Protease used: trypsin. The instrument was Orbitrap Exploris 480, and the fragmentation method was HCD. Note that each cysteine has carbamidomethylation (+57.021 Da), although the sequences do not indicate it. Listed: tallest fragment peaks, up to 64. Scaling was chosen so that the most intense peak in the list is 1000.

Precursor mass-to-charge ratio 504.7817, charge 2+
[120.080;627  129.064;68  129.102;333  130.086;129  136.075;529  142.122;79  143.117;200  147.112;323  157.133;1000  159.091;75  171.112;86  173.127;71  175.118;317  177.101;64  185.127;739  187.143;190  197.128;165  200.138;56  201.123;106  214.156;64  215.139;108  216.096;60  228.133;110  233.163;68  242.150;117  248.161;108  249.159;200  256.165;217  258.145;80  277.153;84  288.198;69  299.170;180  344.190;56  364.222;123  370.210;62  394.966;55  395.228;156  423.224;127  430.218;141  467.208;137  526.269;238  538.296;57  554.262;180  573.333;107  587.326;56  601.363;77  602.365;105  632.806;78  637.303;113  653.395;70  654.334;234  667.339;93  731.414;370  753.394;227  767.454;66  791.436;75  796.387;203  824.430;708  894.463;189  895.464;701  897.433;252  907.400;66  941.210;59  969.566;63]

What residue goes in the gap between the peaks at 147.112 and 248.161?
The gap is 101.049, which matches threonine (T), residue mass 101.048.

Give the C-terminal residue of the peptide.
It is lysine (K).

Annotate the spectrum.
imm(F) = 120.080, y1-H2O = 129.102, y1-NH3 = 130.086, AV-CO internal = 143.117, y1 = 147.112, a2 = 157.133, AV internal = 171.112, b2 = 185.127, VQ-CO internal = 200.138, VQ internal = 228.133, AAV internal = 242.150, y2 = 248.161, b3 = 256.165, AVQ internal = 299.170, AAVQ internal = 370.210, y3 = 395.228, y4 = 526.269, y5-NH3 = 637.303, y5 = 654.334, y6 = 753.394, y7 = 824.430, y8 = 895.464

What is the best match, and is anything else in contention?
IAAVQMFTK (0.99)

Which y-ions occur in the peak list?
y1, y2, y3, y4, y5, y6, y7 and y8.